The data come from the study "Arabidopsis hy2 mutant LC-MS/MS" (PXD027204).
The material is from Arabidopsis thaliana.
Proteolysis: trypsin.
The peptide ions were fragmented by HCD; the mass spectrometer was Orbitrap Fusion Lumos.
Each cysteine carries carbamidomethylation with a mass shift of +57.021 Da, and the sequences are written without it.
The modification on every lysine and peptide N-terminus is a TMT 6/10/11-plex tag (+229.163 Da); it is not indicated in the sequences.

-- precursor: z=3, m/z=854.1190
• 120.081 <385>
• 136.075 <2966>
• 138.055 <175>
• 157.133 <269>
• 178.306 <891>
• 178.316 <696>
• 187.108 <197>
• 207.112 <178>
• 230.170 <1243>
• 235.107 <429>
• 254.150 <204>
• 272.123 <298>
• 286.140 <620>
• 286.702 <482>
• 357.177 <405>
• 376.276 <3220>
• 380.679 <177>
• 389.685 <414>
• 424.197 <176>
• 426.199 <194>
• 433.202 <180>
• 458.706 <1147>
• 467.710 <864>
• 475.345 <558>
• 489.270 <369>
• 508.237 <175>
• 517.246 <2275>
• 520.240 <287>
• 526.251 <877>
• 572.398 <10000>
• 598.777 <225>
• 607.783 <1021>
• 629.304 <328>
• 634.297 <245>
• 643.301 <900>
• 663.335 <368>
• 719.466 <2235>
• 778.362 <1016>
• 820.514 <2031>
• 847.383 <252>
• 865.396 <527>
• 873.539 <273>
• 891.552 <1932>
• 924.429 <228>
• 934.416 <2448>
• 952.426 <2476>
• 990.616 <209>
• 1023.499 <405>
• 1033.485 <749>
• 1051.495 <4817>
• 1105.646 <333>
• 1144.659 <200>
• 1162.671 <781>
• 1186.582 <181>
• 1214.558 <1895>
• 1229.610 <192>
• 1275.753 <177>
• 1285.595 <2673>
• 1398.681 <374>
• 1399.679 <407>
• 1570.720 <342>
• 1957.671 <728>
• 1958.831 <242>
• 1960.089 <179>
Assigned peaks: Imm-F 120.08, Imm-Y 136.08, int. SV 187.11, int. YA-CO 207.11, cleaved tag 230.17, int. YA 235.11, int. GDV 272.12, int. IGD 286.14, y(3)²⁺ 286.70, int. AIGD 357.18, y(1) 376.28, y(2) 475.35, b(2) 489.27, y(3) 572.40, b(4) 663.34, y(4) 719.47, b(5) 778.36, y(5) 820.51, b(6)-H2O 847.38, b(6) 865.40, y(6)-H2O 873.54, y(6) 891.55, a(7) 924.43, b(7)-H2O 934.42, b(7) 952.43, y(7) 990.62, a(8) 1023.50, b(8)-H2O 1033.49, b(8) 1051.50, y(8) 1105.65, y(9)-H2O 1144.66, y(9) 1162.67, b(9) 1214.56, y(10) 1275.75, b(10) 1285.60, b(11) 1398.68, b(11) 13C 1399.68, b(13) 1570.72
First choice: MQSSDSSVYAIGDVATFPVK
Posterior probability: 0.99
Modifications: only the fixed ones; Molecular formula: C108[13C]8H184N24[15N]2O36S; Monoisotopic mass: 2559.3296 Da; Mass error: +2.2 ppm; Cleavages seen: 17 of 19; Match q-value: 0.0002; Precursor neutral mass: 2559.335 Da; Residues the ladder does not order: M1-Q2